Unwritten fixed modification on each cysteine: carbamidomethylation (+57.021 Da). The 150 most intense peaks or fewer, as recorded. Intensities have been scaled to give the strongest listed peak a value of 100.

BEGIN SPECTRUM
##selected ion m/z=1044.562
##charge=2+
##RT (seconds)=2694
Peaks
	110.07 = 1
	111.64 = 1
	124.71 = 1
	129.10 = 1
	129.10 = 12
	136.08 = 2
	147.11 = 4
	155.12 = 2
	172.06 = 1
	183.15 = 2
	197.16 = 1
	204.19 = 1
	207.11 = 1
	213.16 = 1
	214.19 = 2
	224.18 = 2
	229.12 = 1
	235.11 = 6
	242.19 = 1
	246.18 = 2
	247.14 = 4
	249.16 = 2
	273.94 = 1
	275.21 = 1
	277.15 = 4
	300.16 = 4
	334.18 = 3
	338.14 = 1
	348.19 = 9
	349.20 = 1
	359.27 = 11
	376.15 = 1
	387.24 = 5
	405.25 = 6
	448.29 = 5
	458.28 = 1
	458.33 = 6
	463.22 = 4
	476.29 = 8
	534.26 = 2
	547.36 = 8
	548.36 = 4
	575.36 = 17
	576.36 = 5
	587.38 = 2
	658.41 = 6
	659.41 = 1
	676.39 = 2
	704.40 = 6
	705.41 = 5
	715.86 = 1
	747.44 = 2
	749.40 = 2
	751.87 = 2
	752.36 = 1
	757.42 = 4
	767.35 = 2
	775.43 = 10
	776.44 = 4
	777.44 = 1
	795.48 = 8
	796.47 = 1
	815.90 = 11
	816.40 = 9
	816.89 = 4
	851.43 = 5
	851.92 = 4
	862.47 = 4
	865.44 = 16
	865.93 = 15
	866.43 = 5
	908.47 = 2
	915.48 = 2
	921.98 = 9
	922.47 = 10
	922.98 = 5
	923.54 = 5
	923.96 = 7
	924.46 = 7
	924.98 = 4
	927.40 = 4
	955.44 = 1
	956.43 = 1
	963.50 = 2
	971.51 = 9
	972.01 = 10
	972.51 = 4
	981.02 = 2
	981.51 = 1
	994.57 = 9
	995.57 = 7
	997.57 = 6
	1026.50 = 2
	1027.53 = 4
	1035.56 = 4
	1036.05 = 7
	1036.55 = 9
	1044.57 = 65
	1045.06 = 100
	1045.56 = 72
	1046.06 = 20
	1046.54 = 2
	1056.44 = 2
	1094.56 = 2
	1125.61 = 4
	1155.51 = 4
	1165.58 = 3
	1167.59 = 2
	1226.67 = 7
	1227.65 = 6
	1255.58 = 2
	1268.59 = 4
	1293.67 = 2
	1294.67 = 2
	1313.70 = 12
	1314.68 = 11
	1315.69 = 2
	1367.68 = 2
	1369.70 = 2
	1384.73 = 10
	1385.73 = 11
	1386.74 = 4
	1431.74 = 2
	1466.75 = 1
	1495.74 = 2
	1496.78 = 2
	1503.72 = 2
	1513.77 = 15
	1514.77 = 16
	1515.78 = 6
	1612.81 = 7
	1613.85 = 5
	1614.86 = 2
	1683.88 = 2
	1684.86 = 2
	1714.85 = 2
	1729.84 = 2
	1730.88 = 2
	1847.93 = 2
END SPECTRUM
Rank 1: KIYAVEASTMAQHAEVLVK (secure, 99%)
Mods: none; Formula: C93H154N24O28S; Cleavages seen: 17 of 18; Protein match: Histone-arginine methyltransferase CARM1 (CARM1, Q86X55); Protein's organism: Homo sapiens
Interpreted peaks:
ion	m/z
y1+	147.11
y2+	246.18
y3+	359.27
y4+	458.33
y5+	587.38
y6+	658.41
y7+	795.48
y8+	923.54
y9+	994.57
y10+	1125.61
y11+	1226.67
y12+	1313.70
y13+	1384.73
y14+	1513.77
y16+	1683.88
y17++	923.96
b2+	242.19
b3+	405.25
b4+	476.29
b5+	575.36
b6+	704.40
b7+	775.43
b8+	862.47
b9+	963.50
b10+	1094.56
b11+	1165.58
b12+	1293.67
b13++	715.86
b15++	815.90
b16+	1729.84
b16++	865.44
b17++	921.98
b18++	971.51
y1-H2O+	129.10
y13-NH3+	1367.68
y14-H2O+	1495.74
b2-H2O+	224.18
b3-H2O+	387.24
b4-H2O+	458.28
b7-H2O+	757.42
a2+	214.19
a4+	448.29
a5+	547.36
a7+	747.44
p-H2O++	1035.56
p-NH3++	1036.05
p++	1044.57
internal-YA-CO	207.11
internal-VL	213.16
internal-VE	229.12
internal-YA	235.11
internal-IY-CO	249.16
internal-IY	277.15
internal-AVE	300.16
internal-YAV	334.18
internal-IYA	348.19
internal-YAVE	463.22
imm. H	110.07
imm. Y	136.08
internal-IYA iso1	349.20
a5+ iso1	548.36
b5+ iso1	576.36
b6+ iso1	705.41
b7+ iso1	776.44
b7+ iso2	777.44
y7+ iso1	796.47
b15++ iso1	816.40
b16++ iso1	865.93
b16++ iso2	866.43
b17++ iso1	922.47
b17++ iso2	922.98
y17++ iso1	924.46
b18++ iso1	972.01
b18++ iso2	972.51
y9+ iso1	995.57
p-NH3++ iso1	1036.55
p++ iso1	1045.06
p++ iso2	1045.56
p++ iso3	1046.06
b12+ iso1	1294.67
y13+ iso1	1385.73
y13+ iso2	1386.74
y14+ iso1	1514.77
y14+ iso2	1515.78

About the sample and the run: The sample comes from Homo sapiens. Proteolysis was carried out with trypsin. Fragmentation by HCD.